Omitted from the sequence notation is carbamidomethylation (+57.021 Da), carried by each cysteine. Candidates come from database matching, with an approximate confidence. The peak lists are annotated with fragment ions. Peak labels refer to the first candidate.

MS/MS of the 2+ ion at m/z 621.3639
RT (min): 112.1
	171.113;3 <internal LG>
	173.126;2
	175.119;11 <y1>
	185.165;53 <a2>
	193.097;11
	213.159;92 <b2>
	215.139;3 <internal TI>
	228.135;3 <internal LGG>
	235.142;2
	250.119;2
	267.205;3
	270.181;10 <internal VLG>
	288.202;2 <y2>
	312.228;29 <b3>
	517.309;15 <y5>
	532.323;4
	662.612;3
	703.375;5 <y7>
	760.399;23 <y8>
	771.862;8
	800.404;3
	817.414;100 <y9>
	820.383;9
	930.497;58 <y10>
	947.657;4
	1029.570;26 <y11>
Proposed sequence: VLVLGGGEGATIR
Confidence: 99%
Alternative assignments: none
Error: -0.6 ppm
Intensity explained: 89%
Bond coverage: 8 of 12
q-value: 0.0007

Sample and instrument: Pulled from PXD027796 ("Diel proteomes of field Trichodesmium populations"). Conditions of this sample: organism: Trichodesmium; material: colonies of mixed morphology; setting: open ocean surface, subtropical Atlantic; extract: SDS protein extract, tryptic digest. Proteolytic enzyme: trypsin. Acquisition was done on Q Exactive HF.